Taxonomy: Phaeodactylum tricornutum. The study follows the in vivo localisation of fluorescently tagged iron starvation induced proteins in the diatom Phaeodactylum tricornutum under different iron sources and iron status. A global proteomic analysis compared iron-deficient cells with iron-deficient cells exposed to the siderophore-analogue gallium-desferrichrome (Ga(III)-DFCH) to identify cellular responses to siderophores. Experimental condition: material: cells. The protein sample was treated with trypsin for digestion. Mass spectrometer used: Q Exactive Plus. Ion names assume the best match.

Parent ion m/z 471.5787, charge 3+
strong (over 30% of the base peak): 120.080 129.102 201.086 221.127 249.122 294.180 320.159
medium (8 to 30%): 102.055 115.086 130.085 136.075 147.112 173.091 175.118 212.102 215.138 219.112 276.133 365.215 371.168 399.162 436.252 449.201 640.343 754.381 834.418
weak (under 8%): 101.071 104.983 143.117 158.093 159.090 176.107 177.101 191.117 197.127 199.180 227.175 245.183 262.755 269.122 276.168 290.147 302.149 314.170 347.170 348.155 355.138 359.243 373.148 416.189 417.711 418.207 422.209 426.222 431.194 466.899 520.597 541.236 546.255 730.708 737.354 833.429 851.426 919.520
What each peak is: 147.112 [y1 +K]; 294.180 [y2 +F]; 365.215 [y3 +A]; 436.252 [y4 +A]; 640.343 [y6 +GF]; 754.381 [y7 +N]; 426.222 [y8(2+) +P]; 249.122 [b2 +TF]; 320.159 [b3 +A]; 449.201 [b4 +E]; 129.102 [y1-H2O]; 130.085 [y1-NH3]; 276.168 [y2-H2O]; 737.354 [y7-NH3]; 834.418 [y8-NH3]; 417.711 [y8-NH3(2+)]; 302.149 [b3-H2O]; 431.194 [b4-H2O]; 221.127 [a2]; 173.091 [int(AE-CO)]; 191.117 [int(FA-CO)]; 201.086 [int(AE)]; 212.102 [int(PN)]; 219.112 [int(FA)]; 269.122 [int(PNG)]; 276.133 [int(GFA)]; 290.147 [int(FAA)]; 314.170 [int(AEI)]; 347.170 [int(GFAA)]; 348.155 [int(FAE)]; 416.189 [int(PNGF)]; 102.055 [E immonium]; 120.080 [F immonium]
Hits:
1. TFAEIPNGFAAFK, probability 0.99
Mods: none
Elemental formula: C68H97N15O18
Matched intensity: 75%
Bond coverage: 10 of 12
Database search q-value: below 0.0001
Observed mass: 1411.714 Da
Order not shown by the fragments: T1-F2, G8-F9